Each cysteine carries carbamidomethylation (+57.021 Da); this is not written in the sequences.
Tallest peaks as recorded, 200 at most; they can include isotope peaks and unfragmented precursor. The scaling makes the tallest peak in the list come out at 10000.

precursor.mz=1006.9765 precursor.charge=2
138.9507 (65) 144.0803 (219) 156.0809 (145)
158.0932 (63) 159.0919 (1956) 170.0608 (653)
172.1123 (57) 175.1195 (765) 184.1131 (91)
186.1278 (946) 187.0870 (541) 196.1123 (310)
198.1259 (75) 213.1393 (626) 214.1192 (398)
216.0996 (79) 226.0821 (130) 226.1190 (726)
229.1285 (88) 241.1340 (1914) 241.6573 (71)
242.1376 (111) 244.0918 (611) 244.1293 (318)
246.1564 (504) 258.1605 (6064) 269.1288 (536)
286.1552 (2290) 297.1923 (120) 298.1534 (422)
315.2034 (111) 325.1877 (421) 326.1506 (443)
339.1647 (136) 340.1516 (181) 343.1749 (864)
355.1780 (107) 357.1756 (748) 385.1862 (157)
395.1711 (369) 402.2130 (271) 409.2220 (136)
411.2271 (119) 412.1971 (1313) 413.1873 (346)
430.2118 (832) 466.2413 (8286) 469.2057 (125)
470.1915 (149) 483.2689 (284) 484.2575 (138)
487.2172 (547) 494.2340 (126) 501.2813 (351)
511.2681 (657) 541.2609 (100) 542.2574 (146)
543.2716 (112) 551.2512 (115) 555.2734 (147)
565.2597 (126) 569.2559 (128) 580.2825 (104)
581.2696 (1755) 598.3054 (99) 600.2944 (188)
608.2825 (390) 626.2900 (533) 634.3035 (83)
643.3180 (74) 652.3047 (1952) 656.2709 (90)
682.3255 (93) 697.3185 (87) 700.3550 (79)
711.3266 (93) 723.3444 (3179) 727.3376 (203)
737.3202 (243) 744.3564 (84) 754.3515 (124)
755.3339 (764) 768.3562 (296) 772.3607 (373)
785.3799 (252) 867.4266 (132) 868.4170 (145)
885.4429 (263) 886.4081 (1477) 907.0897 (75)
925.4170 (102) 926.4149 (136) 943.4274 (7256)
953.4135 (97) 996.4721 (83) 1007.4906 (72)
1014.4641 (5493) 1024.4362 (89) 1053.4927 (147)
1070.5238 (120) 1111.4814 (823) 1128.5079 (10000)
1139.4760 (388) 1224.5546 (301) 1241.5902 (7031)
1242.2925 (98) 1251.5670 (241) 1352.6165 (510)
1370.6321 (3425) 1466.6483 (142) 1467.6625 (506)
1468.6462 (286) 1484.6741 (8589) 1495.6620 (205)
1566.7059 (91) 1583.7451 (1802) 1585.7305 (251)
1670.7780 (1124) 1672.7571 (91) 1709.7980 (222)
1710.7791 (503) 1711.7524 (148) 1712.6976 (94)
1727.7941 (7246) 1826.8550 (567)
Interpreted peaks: y1 = 175.12, y2 = 246.16, y3 = 409.22, y4 = 466.24, y5 = 581.27, y6 = 652.30, y7 = 723.34, y8 = 886.41, y9 = 943.43, y10 = 1014.46, y11 = 1128.51, y12 = 1241.59, y13 = 1370.63, y14 = 1484.67, y15 = 1583.75, y16 = 1670.78, y17 = 1727.79, y18 = 1826.86, b2 = 286.16, b3 = 343.17, b4 = 430.21, b6 = 643.32, b7 = 772.36, b8 = 885.44, b10 = 1070.52, y1-NH3 = 158.09, y2-NH3 = 229.13, y6-H2O = 634.30, y9-H2O = 925.42, y11-NH3 = 1111.48, y12-NH3 = 1224.55, y13-H2O = 1352.62, y14-H2O = 1466.65, y14-NH3 = 1467.66, y15-NH3 = 1566.71, y17-H2O = 1709.80, y17-NH3 = 1710.78, b4-H2O = 412.20, b5-H2O = 511.27, b6-NH3 = 626.29, b7-H2O = 754.35, b7-NH3 = 755.33, b8-H2O = 867.43, b8-NH3 = 868.42, b10-NH3 = 1053.49, a2 = 258.16, a4 = 402.21, int. VN = 214.12, int. NE-CO = 216.10, int. NE-H2O = 226.08, int. VGS-H2O = 226.12, int. NE = 244.09, int. VGS = 244.13, int. NEL-H2O = 339.16, int. NEL = 357.18, imm W = 159.09
Candidate sequences: {"WVGSVNELNAGYAADGYAR": 0.99}
Molecular formula: C89H129N25O29
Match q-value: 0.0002
Protein match: Pyruvate decarboxylase (BJF96_g10023, A0A2J8D0J1)
Residues: 53-71
Observed mass: 2011.938 Da
Residues whose order the peaks leave open: none

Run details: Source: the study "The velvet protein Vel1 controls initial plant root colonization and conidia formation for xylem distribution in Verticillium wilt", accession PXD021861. The sample was prepared from Verticillium dahliae JR2. The digest was prepared with trypsin. Spectra from Q Exactive HF. Note that fragments of known charge are reported as if singly charged.